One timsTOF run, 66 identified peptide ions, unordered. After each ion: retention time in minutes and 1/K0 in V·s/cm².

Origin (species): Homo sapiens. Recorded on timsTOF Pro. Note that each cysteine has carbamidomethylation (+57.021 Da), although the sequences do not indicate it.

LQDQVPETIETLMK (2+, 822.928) RT 75.3 min; 1/K0 = 1.067
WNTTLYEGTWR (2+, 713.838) RT 60.7 min; 1/K0 = 0.967
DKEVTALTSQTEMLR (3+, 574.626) RT 50.9 min; 1/K0 = 0.877
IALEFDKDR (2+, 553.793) RT 38.9 min; 1/K0 = 0.907
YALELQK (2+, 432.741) RT 38.1 min; 1/K0 = 0.781
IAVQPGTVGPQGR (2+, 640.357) RT 35.0 min; 1/K0 = 0.924
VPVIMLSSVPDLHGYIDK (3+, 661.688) RT 82.4 min; 1/K0 = 0.917
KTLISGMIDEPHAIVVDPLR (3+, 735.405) RT 72.6 min; 1/K0 = 0.967
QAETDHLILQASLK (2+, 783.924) RT 49.6 min; 1/K0 = 1.087
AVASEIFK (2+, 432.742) RT 39.4 min; 1/K0 = 0.795
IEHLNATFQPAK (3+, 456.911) RT 36.1 min; 1/K0 = 0.795
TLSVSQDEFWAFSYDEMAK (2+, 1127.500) RT 89.8 min; 1/K0 = 1.223
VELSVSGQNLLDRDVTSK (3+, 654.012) RT 57.1 min; 1/K0 = 0.894
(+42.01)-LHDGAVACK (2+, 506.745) RT 14.9 min; 1/K0 = 0.826
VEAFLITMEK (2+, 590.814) RT 65.3 min; 1/K0 = 0.906
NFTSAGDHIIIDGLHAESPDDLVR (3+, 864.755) RT 71.0 min; 1/K0 = 1.039
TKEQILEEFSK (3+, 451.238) RT 43.2 min; 1/K0 = 0.779
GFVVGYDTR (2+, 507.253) RT 43.4 min; 1/K0 = 0.867
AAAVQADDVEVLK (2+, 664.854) RT 46.8 min; 1/K0 = 0.987
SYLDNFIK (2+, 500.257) RT 62.5 min; 1/K0 = 0.849
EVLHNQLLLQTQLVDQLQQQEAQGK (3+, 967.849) RT 76.4 min; 1/K0 = 1.063
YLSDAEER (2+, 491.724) RT 21.2 min; 1/K0 = 0.829
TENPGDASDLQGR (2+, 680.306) RT 26.1 min; 1/K0 = 0.936
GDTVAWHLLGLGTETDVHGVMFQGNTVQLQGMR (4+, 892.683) RT 89.1 min; 1/K0 = 0.956
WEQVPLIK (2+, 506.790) RT 56.4 min; 1/K0 = 0.872
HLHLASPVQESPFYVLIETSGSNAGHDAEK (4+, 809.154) RT 74.4 min; 1/K0 = 1.047
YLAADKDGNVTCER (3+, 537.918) RT 26.1 min; 1/K0 = 0.845
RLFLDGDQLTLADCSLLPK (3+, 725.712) RT 85.0 min; 1/K0 = 0.887
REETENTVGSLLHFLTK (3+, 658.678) RT 75.6 min; 1/K0 = 0.950
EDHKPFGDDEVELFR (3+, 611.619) RT 55.8 min; 1/K0 = 0.857
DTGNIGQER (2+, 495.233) RT 15.8 min; 1/K0 = 0.804
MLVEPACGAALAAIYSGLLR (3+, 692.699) RT 103.0 min; 1/K0 = 1.016
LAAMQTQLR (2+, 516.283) RT 35.4 min; 1/K0 = 0.854
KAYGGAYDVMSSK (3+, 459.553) RT 30.7 min; 1/K0 = 0.778
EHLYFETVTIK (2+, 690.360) RT 54.8 min; 1/K0 = 0.970
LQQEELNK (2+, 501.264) RT 14.6 min; 1/K0 = 0.845
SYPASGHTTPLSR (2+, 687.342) RT 25.3 min; 1/K0 = 0.961
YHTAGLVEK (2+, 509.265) RT 19.3 min; 1/K0 = 0.828
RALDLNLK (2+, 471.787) RT 34.6 min; 1/K0 = 0.847
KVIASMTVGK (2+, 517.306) RT 25.2 min; 1/K0 = 0.867
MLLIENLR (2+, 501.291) RT 63.5 min; 1/K0 = 0.875
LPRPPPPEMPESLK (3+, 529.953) RT 49.0 min; 1/K0 = 0.867
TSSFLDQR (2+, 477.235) RT 31.5 min; 1/K0 = 0.817
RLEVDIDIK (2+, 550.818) RT 47.9 min; 1/K0 = 0.886
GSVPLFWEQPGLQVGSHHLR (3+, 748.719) RT 66.2 min; 1/K0 = 0.928
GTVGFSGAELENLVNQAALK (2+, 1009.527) RT 88.9 min; 1/K0 = 1.189
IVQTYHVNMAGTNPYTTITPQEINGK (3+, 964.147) RT 62.1 min; 1/K0 = 1.027
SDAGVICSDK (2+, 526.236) RT 20.8 min; 1/K0 = 0.849
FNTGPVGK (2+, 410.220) RT 24.8 min; 1/K0 = 0.760
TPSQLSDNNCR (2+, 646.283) RT 18.8 min; 1/K0 = 0.907
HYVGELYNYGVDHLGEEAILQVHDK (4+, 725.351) RT 70.3 min; 1/K0 = 0.987
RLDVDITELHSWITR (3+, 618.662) RT 73.3 min; 1/K0 = 0.924
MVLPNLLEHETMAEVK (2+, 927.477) RT 72.1 min; 1/K0 = 1.172
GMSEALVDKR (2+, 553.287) RT 25.7 min; 1/K0 = 0.888
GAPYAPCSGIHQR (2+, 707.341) RT 25.6 min; 1/K0 = 1.003
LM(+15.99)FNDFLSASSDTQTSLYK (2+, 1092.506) RT 79.8 min; 1/K0 = 1.224
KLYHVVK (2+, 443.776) RT 2.3 min; 1/K0 = 0.806
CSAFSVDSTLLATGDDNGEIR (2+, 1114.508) RT 72.7 min; 1/K0 = 1.219
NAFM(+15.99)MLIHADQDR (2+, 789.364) RT 56.1 min; 1/K0 = 1.064
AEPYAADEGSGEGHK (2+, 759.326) RT 17.5 min; 1/K0 = 1.038
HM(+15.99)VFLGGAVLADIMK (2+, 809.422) RT 81.2 min; 1/K0 = 1.057
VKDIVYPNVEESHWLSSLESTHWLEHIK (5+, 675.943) RT 81.4 min; 1/K0 = 0.911
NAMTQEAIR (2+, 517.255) RT 26.2 min; 1/K0 = 0.803
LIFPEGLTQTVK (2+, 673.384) RT 70.3 min; 1/K0 = 0.972
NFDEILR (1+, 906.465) RT 49.6 min; 1/K0 = 1.241
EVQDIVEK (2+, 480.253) RT 27.0 min; 1/K0 = 0.850